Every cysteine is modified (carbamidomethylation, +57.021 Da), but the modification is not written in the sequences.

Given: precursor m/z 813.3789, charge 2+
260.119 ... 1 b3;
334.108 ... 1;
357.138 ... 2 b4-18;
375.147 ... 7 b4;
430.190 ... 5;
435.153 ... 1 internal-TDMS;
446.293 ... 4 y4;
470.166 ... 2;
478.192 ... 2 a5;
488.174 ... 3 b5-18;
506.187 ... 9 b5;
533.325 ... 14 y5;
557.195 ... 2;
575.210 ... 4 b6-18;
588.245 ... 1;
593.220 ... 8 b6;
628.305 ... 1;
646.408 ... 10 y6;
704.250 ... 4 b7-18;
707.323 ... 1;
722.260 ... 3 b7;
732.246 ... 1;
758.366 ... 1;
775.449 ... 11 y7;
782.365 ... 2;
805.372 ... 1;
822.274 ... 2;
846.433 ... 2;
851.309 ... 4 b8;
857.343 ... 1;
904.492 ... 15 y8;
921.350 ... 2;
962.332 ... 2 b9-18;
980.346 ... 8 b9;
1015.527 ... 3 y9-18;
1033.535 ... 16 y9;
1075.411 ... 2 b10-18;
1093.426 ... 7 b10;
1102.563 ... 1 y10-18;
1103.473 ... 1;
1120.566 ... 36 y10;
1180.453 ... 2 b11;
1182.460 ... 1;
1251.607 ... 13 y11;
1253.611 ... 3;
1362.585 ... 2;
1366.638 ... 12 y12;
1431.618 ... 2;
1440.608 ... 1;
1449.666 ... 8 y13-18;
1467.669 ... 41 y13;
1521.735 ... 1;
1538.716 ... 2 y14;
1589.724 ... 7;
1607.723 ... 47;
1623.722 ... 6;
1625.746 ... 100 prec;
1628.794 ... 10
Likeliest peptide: SATDMSEEEISSLVK
Confidence in the match: confident, 99%
Molecular formula: C66H112N16O29S
Calculated mass: 1624.7502 Da
Precursor mass error: -4.3 ppm
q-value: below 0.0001
Organism: Periconia digitata
Neutral mass: 1624.743 Da

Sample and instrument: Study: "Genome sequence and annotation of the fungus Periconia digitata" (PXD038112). The sample originates from Periconia digitata. Recorded for this sample: strain: Y3 (CNCM I-4278); material: mycelium. The proteins underwent trypsin digestion. Spectrometer: timsTOF Pro.